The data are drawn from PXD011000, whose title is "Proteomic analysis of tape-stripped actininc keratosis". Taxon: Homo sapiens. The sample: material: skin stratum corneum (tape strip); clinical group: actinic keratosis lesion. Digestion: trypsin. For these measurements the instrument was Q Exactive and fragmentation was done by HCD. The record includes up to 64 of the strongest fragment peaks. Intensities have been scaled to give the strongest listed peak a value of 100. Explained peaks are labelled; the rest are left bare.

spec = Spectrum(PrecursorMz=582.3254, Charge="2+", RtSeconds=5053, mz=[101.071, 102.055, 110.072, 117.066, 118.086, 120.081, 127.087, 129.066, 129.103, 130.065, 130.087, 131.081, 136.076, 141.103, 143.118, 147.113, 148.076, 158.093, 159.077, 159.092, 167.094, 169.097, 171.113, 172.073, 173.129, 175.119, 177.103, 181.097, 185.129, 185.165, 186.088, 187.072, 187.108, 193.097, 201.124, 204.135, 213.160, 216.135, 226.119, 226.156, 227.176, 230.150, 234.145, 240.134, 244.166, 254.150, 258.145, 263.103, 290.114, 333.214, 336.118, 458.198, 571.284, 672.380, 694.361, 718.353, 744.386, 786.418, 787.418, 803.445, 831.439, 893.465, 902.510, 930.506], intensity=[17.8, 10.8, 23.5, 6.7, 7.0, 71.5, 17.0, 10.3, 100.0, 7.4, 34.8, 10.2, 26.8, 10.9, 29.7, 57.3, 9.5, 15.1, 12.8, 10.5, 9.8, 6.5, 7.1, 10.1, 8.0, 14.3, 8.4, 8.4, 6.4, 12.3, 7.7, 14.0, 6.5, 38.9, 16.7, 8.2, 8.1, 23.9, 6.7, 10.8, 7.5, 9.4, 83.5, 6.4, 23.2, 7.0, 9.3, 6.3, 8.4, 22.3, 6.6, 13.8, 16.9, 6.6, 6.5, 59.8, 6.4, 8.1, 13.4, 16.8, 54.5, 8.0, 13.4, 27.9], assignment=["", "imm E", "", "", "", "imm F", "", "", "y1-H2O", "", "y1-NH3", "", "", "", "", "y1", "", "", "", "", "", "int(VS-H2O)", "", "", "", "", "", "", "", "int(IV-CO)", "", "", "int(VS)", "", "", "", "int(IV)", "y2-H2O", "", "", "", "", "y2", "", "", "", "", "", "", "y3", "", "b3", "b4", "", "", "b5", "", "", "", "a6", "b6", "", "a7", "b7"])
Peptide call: (+57.02)-REDLFIVSK
ID confidence: weak, 55%
Also possible: RE(+57.02)DLFIVSK [very weak, 10%]
The site of the modification is ambiguous.
Measured neutral mass: 1162.636 Da